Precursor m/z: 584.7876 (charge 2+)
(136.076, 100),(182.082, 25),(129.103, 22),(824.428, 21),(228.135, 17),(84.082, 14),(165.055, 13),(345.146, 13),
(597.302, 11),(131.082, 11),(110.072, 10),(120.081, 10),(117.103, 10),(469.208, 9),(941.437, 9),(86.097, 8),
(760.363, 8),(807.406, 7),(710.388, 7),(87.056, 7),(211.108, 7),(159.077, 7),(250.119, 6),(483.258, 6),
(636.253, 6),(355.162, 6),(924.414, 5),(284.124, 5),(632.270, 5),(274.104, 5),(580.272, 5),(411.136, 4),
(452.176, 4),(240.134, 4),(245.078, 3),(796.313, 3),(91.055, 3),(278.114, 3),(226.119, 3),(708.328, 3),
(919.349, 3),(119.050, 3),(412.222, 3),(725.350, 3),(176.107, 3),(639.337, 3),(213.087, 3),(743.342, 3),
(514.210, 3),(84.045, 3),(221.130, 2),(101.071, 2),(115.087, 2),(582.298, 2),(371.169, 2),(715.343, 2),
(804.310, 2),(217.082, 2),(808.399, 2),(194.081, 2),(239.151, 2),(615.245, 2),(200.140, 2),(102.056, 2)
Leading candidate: VQKPDAANYY
Confidence in the match: confident, 99%
Chemical formula: C53H77N13O17
Monoisotopic mass: 1167.5560 Da
Error: +3.9 ppm
Bonds covered: 4 of 9
From protein: Anillin (ANLN, Q9NQW6)
Residues: 822-831
Organism: Homo sapiens
Precursor neutral mass: 1167.561 Da
Fragment matches:
(136.076, 100) (imm. Y),(182.082, 25) (y1+),(129.103, 22) (n/a),(824.428, 21) (b8+),(228.135, 17) (b2+),(84.082, 14) (imm. K-NH3),(165.055, 13) (n/a),(345.146, 13) (y2+),
(597.302, 11) (n/a),(131.082, 11) (n/a),(110.072, 10) (n/a),(120.081, 10) (n/a),(117.103, 10) (n/a),(469.208, 9) (PDAAN internal),(941.437, 9) (y8+),(86.097, 8) (n/a),
(760.363, 8) (n/a),(807.406, 7) (b8-NH3+),(710.388, 7) (b7+),(87.056, 7) (imm. N),(211.108, 7) (b2-NH3+),(159.077, 7) (n/a),(250.119, 6) (NY-CO internal),(483.258, 6) (n/a),
(636.253, 6) (n/a),(355.162, 6) (PDAA internal),(924.414, 5) (y8-NH3+),(284.124, 5) (PDA internal),(632.270, 5) (PDAANY internal),(274.104, 5) (n/a),(580.272, 5) (n/a),(411.136, 4) (n/a),
(452.176, 4) (n/a),(240.134, 4) (n/a),(245.078, 3) (n/a),(796.313, 3) (y7-NH3+),(91.055, 3) (n/a),(278.114, 3) (NY internal),(226.119, 3) (n/a),(708.328, 3) (n/a),
(919.349, 3) (n/a),(119.050, 3) (n/a),(412.222, 3) (KPDA internal),(725.350, 3) (n/a),(176.107, 3) (n/a),(639.337, 3) (n/a),(213.087, 3) (PD internal),(743.342, 3) (n/a),
(514.210, 3) (n/a),(84.045, 3) (imm. Q-NH3),(221.130, 2) (n/a),(101.071, 2) (imm. Q),(115.087, 2) (n/a),(582.298, 2) (n/a),(371.169, 2) (n/a),(715.343, 2) (n/a),
(804.310, 2) (n/a),(217.082, 2) (n/a),(808.399, 2) (n/a),(194.081, 2) (n/a),(239.151, 2) (n/a),(615.245, 2) (n/a),(200.140, 2) (a2+),(102.056, 2) (n/a)

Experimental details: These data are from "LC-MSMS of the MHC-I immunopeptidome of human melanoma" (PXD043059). The sample derives from Homo sapiens. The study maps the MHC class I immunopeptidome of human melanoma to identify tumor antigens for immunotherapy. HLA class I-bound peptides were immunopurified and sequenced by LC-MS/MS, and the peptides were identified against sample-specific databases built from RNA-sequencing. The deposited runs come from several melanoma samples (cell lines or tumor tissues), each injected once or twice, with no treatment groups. Recorded for this sample: extract: MHC class I immunoprecipitated peptides. No digest: the peptides were measured without adding a protease. The data come from orbitrap.